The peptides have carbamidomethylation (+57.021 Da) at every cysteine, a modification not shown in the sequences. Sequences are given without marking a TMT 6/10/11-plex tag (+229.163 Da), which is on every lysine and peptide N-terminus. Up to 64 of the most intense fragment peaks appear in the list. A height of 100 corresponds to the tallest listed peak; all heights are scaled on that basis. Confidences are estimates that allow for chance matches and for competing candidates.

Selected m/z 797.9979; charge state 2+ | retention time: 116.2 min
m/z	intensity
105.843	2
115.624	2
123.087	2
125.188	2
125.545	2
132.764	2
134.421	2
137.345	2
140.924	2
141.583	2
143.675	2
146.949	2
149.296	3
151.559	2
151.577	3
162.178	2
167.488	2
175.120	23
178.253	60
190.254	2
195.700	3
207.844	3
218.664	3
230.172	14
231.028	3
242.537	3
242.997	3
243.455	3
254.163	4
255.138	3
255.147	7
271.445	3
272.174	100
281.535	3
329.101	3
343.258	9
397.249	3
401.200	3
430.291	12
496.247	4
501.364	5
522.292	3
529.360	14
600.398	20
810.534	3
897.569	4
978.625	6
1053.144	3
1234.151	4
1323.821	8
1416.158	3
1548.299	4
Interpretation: LSVAPLSVLVDPR
Reliability: 99%
Not ruled out: none in contention
Mods: only the fixed ones
Share of listed intensity explained: 60%
Protein match: Cobalamin synthesis protein P47K (Dhaf_1916, B8FR41)
Order taken from the database: P5-L6, V8-D11
Peak identities:
175.12	y1
272.17	y2
343.26	b1
430.29	b2
529.36	b3
600.40	b4
810.53	b6
897.57	b7
1323.82	b11
254.16	y2-H2O
255.15	y2-NH3
978.63	b8-H2O
501.36	a3
397.25	int(PLSV)
230.17	intact tag

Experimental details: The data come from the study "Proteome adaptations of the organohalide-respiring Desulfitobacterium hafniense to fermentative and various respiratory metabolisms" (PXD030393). The sample comes from Desulfitobacterium hafniense DCB-2. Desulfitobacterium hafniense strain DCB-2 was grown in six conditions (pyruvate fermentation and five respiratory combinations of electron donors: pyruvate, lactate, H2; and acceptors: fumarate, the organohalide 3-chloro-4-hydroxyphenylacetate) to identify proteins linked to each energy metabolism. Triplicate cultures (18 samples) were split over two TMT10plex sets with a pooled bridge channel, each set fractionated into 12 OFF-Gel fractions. Sample details: strain: DCB-2; material: cells; extract: OFF-Gel peptide fraction; fraction: 06. The protease used was trypsin. The spectra come from Orbitrap Fusion Lumos, and fragmentation was by HCD.